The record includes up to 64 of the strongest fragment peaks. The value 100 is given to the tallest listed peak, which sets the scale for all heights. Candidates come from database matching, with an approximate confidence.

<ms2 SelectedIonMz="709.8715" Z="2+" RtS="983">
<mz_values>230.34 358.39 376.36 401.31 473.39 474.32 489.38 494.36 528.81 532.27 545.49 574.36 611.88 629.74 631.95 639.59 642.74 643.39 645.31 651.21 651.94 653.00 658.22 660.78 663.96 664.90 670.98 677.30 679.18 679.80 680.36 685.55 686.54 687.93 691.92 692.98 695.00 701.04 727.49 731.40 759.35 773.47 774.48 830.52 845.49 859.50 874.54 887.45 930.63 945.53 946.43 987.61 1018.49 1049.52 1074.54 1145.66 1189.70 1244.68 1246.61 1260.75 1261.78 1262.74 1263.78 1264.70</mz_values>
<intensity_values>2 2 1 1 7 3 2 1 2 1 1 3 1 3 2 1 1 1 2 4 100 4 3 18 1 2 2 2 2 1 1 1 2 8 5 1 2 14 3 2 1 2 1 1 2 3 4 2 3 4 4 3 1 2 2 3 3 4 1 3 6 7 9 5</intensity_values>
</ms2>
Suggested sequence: (tmt)-GNMQAQQSAVR (prob. 0.99)
Mods: a TMT 6/10/11-plex tag on the N-terminus
Chemical formula: C54[13C]4H100N19[15N]O19S
Precursor mass error: -1.0 ppm
Bond coverage: 5 of 10
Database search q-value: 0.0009
From protein: Suppressor of SWI4 1 homolog (Ppan, Q91YU8)
Location: 261-271
Observed mass: 1417.728 Da
Order not fixed by the main ion series: G1-Q4, A5-Q6, S8-A9
Assigned peaks: b4 660.78 | prec-H2O^2 701.04 | b6 859.50 | b7 987.61 | b9 1145.66 | b10 1244.68

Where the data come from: Organism of origin: Mus musculus. The sample: strain: embryonic stem cells; material: cells; extract: CAPTURE2.0 biotin pull-down (biotinylated dCas9 with MIR-targeting sgRNAs). Digested with trypsin. Instrument and fragmentation method: Orbitrap Eclipse, CID. The fragment scans are low resolution (about ±0.5 m/z).